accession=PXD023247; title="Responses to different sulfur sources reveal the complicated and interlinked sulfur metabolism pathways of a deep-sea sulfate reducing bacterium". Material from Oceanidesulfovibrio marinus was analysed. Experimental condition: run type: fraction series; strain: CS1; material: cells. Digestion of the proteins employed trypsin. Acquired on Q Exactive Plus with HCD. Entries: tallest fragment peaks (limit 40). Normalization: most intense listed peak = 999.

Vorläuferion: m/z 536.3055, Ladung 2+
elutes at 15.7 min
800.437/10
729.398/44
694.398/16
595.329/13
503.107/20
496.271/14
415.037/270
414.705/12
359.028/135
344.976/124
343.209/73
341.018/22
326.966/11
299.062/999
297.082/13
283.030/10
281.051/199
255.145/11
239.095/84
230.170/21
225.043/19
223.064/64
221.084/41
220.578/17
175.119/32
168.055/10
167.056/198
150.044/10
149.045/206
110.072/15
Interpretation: [TMT6plex]-AELAN[Deamidated]APR - possible
Interpreted peaks: 175.119: y1, 230.170: intact tag, 255.145: y2-NH3, 343.209: y3, 729.398: b5, 800.437: b6